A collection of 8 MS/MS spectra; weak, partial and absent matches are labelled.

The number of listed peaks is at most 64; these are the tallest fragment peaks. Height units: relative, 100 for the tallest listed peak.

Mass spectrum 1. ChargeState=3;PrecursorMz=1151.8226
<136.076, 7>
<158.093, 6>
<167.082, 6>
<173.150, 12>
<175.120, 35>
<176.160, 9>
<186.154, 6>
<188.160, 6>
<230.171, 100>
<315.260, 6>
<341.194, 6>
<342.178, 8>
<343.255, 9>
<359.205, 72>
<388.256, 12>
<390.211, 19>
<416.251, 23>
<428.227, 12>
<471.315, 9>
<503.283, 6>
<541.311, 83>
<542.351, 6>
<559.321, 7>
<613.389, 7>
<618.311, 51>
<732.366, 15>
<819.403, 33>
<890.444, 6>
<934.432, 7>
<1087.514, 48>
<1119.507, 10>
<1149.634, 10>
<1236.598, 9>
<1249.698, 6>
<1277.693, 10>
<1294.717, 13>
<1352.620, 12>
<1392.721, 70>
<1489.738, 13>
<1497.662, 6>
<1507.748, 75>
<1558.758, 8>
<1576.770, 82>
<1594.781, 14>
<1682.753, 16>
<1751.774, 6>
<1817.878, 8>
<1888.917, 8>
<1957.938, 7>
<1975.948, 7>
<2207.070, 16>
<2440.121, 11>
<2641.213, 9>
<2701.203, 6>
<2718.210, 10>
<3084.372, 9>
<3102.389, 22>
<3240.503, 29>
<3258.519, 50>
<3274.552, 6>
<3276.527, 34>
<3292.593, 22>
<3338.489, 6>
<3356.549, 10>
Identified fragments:
ion	m/z
y1 +R	175.120
y3 +PS	359.205
b1 +(tmt)-W	416.251
b2 +S	503.283
b3 +D	618.311
b6 +SSK(tmt)	1149.634
b7 +Q	1277.693
b8 +D	1392.721
b9 +D	1507.748
b10 +S	1594.781
y1-NH3	158.093
y3-H2O	341.194
y3-NH3	342.178
y4-H3PO4	428.227
y5-H3PO4	541.311
y7-H3PO4	819.403
y8-H3PO4	934.432
y10-H3PO4	1119.507
y14-H3PO4	1497.662
b9-H2O	1489.738
b10-H2O	1576.770
b13-H3PO4	1817.878
b14-H3PO4	1888.917
b15-H3PO4	1975.948
a1	388.256
a7	1249.698
Imm-Y	136.076
tag ion	230.171
Ranking:
* (tmt)-WSDSSK(tmt)QDDSPS(ph)GASYGQDYDLS(ph)PSR | moderate, 75%
* (tmt)-WSDSSK(tmt)QDDS(ph)PSGASYGQDYDLS(ph)PSR | very weak, 15%
* (tmt)-WSDSSK(tmt)QDDSPSGAS(ph)YGQDYDLS(ph)PSR | very weak, 5%
* (tmt)-WSDSSK(tmt)QDDSPSGASY(ph)GQDYDLS(ph)PSR | very weak, 5%
Same sequence; the site is what is uncertain.
From protein: Cyclin-dependent kinase 12 (CDK12, Q9NYV4)

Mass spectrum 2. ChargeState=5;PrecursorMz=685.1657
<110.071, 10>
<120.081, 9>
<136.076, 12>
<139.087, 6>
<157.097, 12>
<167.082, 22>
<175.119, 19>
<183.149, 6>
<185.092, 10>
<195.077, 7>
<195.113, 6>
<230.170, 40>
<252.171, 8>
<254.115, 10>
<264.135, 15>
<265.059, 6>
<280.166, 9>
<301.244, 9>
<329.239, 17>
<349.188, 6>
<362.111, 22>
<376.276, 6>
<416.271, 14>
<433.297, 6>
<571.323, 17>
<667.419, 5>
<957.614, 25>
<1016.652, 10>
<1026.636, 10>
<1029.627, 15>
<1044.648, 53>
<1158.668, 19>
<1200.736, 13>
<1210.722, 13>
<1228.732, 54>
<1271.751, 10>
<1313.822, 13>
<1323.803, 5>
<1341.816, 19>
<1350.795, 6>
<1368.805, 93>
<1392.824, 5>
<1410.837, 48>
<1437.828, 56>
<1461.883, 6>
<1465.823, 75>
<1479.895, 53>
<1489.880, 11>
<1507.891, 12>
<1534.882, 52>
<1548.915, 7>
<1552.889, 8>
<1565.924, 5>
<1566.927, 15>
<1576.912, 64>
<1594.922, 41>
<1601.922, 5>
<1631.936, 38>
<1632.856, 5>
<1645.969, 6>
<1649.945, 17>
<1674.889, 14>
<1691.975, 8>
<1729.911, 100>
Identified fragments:
ion	m/z
y1 +R	175.119
y5	571.323
y7 +K(tmt)T	1029.627
y8 +E	1158.668
y9 +L	1271.751
y10 +P	1368.805
y12 +PS(ph)	1632.856
y13 +P	1729.911
b1 +(tmt)-V	329.239
b2 +S	416.271
b5 +PSK(tmt)	957.614
b6 +S	1044.648
b8 +PS	1228.732
b9 +L	1341.816
y10-H2O	1350.795
y11-H3PO4	1437.828
y12-H3PO4	1534.882
y13-H3PO4	1631.936
b6-H2O	1026.636
b8-H2O	1210.722
b9-H2O	1323.803
b10-H3PO4	1410.837
b11-H3PO4	1507.891
b12-H3PO4	1594.922
b12-H2O	1674.889
b13-H3PO4	1691.975
a1	301.244
a6	1016.652
a8	1200.736
a9	1313.822
int SP-CO	157.097
int SP-H2O	167.082
int SP	185.092
int PP	195.113
int S(ph)P	265.059
int PPS(ph)	362.111
tag ion	230.170
Ranking:
* (tmt)-VSPSK(tmt)SPSLS(ph)PSPPS(ph)PLEK(tmt)TPLGER | weak, 55%
* (tmt)-VSPSK(tmt)SPSLSPS(ph)PPS(ph)PLEK(tmt)TPLGER | weak, 45%
Same sequence; the site is what is uncertain.
From protein: Microtubule-associated protein 1B (MAP1B, P46821)

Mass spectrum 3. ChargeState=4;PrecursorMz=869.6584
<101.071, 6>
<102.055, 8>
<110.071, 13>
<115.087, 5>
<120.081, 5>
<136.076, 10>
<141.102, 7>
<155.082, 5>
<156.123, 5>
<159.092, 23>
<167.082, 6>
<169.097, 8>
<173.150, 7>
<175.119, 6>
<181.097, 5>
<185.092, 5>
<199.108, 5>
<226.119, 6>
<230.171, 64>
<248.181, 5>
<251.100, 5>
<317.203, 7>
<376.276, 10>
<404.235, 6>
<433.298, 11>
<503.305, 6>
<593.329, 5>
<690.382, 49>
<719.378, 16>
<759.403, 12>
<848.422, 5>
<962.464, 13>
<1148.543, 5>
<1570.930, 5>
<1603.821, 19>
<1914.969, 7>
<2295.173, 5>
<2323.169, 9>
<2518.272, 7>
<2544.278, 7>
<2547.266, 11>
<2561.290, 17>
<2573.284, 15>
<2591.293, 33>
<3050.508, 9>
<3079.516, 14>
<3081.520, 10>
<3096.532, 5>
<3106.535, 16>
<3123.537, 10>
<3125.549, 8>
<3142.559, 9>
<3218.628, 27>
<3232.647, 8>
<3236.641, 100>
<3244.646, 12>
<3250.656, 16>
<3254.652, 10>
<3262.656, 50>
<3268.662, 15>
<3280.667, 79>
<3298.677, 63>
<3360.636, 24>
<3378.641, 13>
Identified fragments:
ion	m/z
y1 +K(tmt)	376.276
y2 +G	433.298
y3 +C(cam)	593.329
y4 +P	690.382
b1 +(tmt)-S	317.203
b2 +S	404.235
b3 +V	503.305
b5 +TD	719.378
b6 +E	848.422
b7 +N	962.464
b8 +W	1148.543
y5-H3PO4	759.403
b20-H3PO4	2323.169
Imm-E	102.055
Imm-W	159.092
tag ion	230.171
Ranking:
* (tmt)-SSVTDENWLS(ph)PRPASGPSSRPTS(ph)PC(cam)GK(tmt) | weak, 45%
* (tmt)-SSVTDENWLSPRPASGPS(ph)SRPTS(ph)PC(cam)GK(tmt) | very weak, 10%
* (tmt)-SSVTDENWLSPRPASGPSS(ph)RPTS(ph)PC(cam)GK(tmt) | very weak, 10%
* (tmt)-SSVTDENWLSPRPAS(ph)GPSSRPTS(ph)PC(cam)GK(tmt) | very weak, 10%
* something unlisted | very weak, 25%
Same sequence; the site is what is uncertain.

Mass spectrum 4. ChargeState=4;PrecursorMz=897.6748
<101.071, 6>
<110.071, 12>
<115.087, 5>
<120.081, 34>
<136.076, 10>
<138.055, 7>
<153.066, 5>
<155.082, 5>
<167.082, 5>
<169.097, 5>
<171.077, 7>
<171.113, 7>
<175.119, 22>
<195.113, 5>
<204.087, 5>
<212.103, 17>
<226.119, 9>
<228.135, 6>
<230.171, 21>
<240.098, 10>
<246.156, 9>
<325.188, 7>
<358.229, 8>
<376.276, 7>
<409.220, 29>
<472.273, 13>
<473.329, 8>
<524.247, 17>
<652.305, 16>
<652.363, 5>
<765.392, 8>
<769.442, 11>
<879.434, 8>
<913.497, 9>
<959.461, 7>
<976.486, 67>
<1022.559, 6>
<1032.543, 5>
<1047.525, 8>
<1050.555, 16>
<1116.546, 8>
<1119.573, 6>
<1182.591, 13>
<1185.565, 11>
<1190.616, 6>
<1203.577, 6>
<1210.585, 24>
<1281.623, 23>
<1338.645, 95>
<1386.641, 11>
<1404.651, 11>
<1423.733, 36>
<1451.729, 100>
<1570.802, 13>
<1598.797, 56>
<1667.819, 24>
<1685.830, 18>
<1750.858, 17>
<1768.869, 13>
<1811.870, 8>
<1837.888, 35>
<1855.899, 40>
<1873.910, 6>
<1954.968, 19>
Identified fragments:
ion	m/z
y1 +R	175.119
y2 +A	246.156
y3 +Y	409.220
y4 +D	524.247
y5 +Q	652.305
y6 +L	765.392
y7 +N	879.434
y8 +P	976.486
y9 +A	1047.525
b1 +(tmt)-Q	358.229
b2 +N	472.273
b5 +PTV	769.442
b7 +GS	913.497
b8 +H	1050.555
b9 +C(cam)	1210.585
b10 +A	1281.623
b11 +G	1338.645
b12 +L	1451.729
b13 +F	1598.797
b14 +S	1685.830
b16 +TS	1873.910
y8-NH3	959.461
y10-H3PO4	1116.546
y11-H3PO4	1203.577
y14-H3PO4	1404.651
b4-H2O	652.363
b8-H2O	1032.543
b14-H2O	1667.819
b15-H2O	1768.869
b16-H2O	1855.899
b17-H2O	1954.968
a8	1022.559
a9	1182.591
a12	1423.733
a13	1570.802
int AP	169.097
int GL	171.113
int NP	212.103
int NL	228.135
int PNL	325.188
Imm-Q	101.071
Imm-H	110.071
Imm-F	120.081
Imm-Y	136.076
tag ion	230.171
Ranking:
* (tmt)-QNPTVGSHC(cam)AGLFSTSVLGGSSS(ph)APNLQDYAR | strong, 85%
* (tmt)-QNPTVGSHC(cam)AGLFSTSVLGGSS(ph)SAPNLQDYAR | very weak, 10%
Same sequence; the site is what is uncertain.
Matched intensity: 84%
From protein: Inositol hexakisphosphate and diphosphoinositol-pentakisphosphate kinase 2 (PPIP5K2, O43314)

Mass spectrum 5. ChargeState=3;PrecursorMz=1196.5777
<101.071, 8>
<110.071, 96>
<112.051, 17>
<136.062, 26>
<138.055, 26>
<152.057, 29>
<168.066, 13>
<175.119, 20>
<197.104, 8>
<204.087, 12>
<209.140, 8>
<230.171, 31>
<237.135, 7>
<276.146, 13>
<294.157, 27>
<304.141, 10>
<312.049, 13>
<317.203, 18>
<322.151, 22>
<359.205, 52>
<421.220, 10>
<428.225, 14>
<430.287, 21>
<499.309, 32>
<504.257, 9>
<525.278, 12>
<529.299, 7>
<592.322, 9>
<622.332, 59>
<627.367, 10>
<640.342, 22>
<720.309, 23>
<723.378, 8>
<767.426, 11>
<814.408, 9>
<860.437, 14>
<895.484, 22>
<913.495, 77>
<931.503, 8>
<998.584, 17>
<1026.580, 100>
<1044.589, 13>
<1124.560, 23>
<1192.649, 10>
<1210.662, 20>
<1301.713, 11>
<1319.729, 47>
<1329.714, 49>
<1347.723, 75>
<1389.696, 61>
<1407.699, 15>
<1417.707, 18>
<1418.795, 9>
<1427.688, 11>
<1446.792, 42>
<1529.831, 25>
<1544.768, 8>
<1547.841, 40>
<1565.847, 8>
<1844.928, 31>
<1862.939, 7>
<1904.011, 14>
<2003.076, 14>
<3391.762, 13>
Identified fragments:
ion	m/z
y1 +R	175.119
y3 +PS	359.205
y6 +PPS(ph)	720.309
b1 +(tmt)-S	317.203
b2 +L	430.287
b8	1124.560
b12	1544.768
y4-H3PO4	428.225
y5-H3PO4	525.278
y6-H3PO4	622.332
y7-H3PO4	723.378
y8-H3PO4	860.437
y13-H3PO4	1389.696
y18-H3PO4	1844.928
b3-H3PO4	499.309
b4-H3PO4	627.367
b7-H3PO4	913.495
b8-H3PO4	1026.580
b10-H3PO4	1210.662
b11-H3PO4	1347.723
b11-H2O	1427.688
b12-H3PO4	1446.792
b13-H3PO4	1547.841
b13-H2O++	814.408
b17-H3PO4	1904.011
b18-H3PO4	2003.076
int HV-CO	209.140
int HV	237.135
int PSH-H2O	304.141
int PSH	322.151
int PSHV	421.220
Imm-Q	101.071
Imm-H	110.071
tag ion	230.171
Ranking:
* (tmt)-SLS(ph)QGTQLPSHVTPTTGVPTMSLHTPPS(ph)PSR | weak, 60%
* (tmt)-SLSQGT(ph)QLPSHVTPTTGVPTMSLHTPPS(ph)PSR | very weak, 20%
* (tmt)-SLSQGTQLPS(ph)HVTPTTGVPTMSLHTPPS(ph)PSR | very weak, 15%
Same sequence; the site is what is uncertain.
From protein: CCR4-NOT transcription complex subunit 2 (CNOT2, Q9NZN8)

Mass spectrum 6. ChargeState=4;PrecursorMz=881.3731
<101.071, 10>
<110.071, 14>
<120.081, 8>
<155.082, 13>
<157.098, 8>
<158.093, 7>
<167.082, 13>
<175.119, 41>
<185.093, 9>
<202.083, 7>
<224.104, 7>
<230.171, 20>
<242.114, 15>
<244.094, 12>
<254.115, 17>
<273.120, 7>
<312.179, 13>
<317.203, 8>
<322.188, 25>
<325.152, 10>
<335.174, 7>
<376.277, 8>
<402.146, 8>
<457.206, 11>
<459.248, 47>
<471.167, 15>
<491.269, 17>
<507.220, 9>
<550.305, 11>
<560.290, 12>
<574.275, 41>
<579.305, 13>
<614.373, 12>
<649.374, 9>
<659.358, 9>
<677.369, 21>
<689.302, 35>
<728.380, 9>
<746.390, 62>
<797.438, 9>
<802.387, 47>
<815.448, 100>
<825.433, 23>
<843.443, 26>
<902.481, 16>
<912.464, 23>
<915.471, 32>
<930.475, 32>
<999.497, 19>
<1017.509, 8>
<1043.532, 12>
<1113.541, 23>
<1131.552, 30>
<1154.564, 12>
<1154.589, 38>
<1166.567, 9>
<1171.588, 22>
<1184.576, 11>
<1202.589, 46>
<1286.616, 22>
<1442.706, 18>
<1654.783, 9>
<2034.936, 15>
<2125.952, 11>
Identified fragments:
ion	m/z
y1 +R	175.119
y2 +H	312.179
y3 +F	459.248
y4 +D	574.275
y5 +D	689.302
y6 +L	802.387
y7 +L	915.471
y8 +Q	1043.532
y9 +Q	1171.588
y10 +D	1286.616
y12 +GV	1442.706
y14 +PD	1654.783
b1 +(tmt)-S	317.203
b3 +SS	491.269
b5 +SV	677.369
y1-NH3	158.093
y9-NH3	1154.564
b4-H2O	560.290
b5-H2O	659.358
b6-H3PO4	746.390
b7-H3PO4	843.443
b8-H3PO4	930.475
b9-H3PO4	1017.509
b10-H3PO4	1131.552
b11-H3PO4	1202.589
a5	649.374
int PG	155.082
int GV	157.098
int PS-H2O	167.082
int PS	185.093
int SN	202.083
int PGS-H2O	224.104
int PGS	242.114
int DQ	244.094
int SNA	273.120
int PGSC(cam)	402.146
int PSSNA	457.206
Imm-Q	101.071
Imm-H	110.071
Imm-F	120.081
tag ion	230.171
Ranking:
* (tmt)-SSSSVS(ph)PSSNAPGSC(cam)S(ph)PDGVDQQLLDDFHR | moderate, 70%
* (tmt)-SSSSVS(ph)PSSNAPGS(ph)C(cam)SPDGVDQQLLDDFHR | very weak, 25%
Same sequence; the site is what is uncertain.
From protein: Tyrosine-protein phosphatase non-receptor type 3 (PTPN3, P26045)

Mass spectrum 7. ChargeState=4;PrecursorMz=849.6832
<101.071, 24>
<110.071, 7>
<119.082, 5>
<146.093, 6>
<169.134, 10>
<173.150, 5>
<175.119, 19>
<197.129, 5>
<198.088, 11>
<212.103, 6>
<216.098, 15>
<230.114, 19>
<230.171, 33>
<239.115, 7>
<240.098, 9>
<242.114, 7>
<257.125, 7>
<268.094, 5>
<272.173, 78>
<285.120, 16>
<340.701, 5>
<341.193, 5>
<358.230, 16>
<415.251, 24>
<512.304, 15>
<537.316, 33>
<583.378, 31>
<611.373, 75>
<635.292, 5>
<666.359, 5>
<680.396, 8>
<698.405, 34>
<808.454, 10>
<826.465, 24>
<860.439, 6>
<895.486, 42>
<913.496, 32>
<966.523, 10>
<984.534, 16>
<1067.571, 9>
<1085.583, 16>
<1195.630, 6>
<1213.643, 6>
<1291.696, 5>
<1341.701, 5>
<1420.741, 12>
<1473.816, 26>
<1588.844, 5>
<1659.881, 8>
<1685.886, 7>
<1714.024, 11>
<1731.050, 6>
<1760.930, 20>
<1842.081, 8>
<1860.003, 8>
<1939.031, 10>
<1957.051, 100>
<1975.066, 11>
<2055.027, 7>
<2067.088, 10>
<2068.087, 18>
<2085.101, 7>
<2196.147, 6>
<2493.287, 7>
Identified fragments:
ion	m/z
y1 +R	175.119
y2 +P	272.173
y5 +PVS(ph)	635.292
y16	2055.027
b1 +(tmt)-Q	358.230
b2 +G	415.251
b3 +P	512.304
b4 +V	611.373
b5 +S	698.405
b6 +Q	826.465
b7 +S	913.496
b8 +A	984.534
b9 +T	1085.583
b10 +Q	1213.643
b11 +Q	1341.701
y3-H3PO4	341.193
y5-H3PO4	537.316
y6-H3PO4	666.359
y8-H3PO4	860.439
y11-H3PO4	1473.816
y12-H3PO4	1588.844
y13-H3PO4	1659.881
y14-H3PO4	1760.930
y15-H3PO4	1860.003
y16-H3PO4	1957.051
y17-H3PO4	2085.101
b5-H2O	680.396
b6-H2O	808.454
b7-H2O	895.486
b8-H2O	966.523
b9-H2O	1067.571
b10-H2O	1195.630
b12-H2O	1420.741
a4	583.378
int PV-CO	169.134
int PV	197.129
int SQ-H2O	198.088
int TQ-H2O	212.103
int SQ	216.098
int TQ	230.114
int QQ	257.125
Imm-Q	101.071
Imm-H	110.071
tag ion	230.171
Ranking:
* (tmt)-QGPVSQSATQQPVTADK(tmt)QQGHEPVS(ph)PR | very strong, 99%
Matched intensity: 84%
From protein: WW domain-containing adapter protein with coiled-coil (WAC, Q9BTA9)

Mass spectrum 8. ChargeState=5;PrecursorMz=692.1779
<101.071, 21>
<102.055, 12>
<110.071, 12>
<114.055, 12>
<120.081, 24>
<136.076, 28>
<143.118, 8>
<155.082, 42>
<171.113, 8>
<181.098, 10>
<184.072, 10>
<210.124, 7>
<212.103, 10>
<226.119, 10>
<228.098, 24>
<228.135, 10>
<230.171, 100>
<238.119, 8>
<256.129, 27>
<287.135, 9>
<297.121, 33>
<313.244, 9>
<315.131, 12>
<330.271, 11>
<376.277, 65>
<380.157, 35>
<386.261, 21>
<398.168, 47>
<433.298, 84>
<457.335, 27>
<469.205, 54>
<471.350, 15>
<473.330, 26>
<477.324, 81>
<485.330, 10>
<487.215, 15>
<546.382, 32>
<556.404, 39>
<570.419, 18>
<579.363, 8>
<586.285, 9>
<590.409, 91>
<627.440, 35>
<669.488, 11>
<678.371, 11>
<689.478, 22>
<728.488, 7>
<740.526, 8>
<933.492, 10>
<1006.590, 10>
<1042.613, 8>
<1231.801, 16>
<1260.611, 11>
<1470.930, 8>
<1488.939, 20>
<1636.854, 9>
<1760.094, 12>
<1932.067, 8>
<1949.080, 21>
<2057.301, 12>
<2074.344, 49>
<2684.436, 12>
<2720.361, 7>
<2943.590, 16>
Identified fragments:
ion	m/z
y1 +K(tmt)	376.277
y2 +T	477.324
y3 +L	590.409
y4 +V	689.478
b1 +(ac)-A	114.055
b2 +N	228.098
b3 +S	315.131
b5 +TA	487.215
b6 +V	586.285
b8 +VK(tmt)	1042.613
y17-H3PO4	1949.080
b3-H2O	297.121
b4-H2O	398.168
b5-H2O	469.205
a3	287.135
int PGA	226.119
int PGT-H2O	238.119
int PGT	256.129
int VVK(tmt)	556.404
int VK(tmt)I	570.419
int AVVK(tmt)	627.440
int VVK(tmt)I	669.488
Imm-Q	101.071
Imm-E	102.055
tag ion	230.171
Ranking:
* (ac)-ANSTAVVK(tmt)IPGTPGAGGRLS(ph)PENNQVLTK(tmt) | weak, 60%
* (ac)-ANSTAVVK(tmt)IPGT(ph)PGAGGRLSPENNQVLTK(tmt) | very weak, 30%
Same sequence; the site is what is uncertain.
From protein: Transcription initiation factor TFIID subunit 12 (TAF12, Q16514)

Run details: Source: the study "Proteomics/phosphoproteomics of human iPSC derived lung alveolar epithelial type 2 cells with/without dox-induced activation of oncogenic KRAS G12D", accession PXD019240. The material is from Homo sapiens. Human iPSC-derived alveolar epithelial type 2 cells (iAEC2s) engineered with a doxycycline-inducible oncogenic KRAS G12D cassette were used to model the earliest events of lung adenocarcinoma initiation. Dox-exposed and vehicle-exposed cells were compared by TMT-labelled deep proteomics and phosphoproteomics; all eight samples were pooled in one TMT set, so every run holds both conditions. The peptides come from proteins digested with trypsin. Source instrument: Q Exactive HF-X. Fragment peaks have been charge-reduced to 1+ wherever their charge could be determined.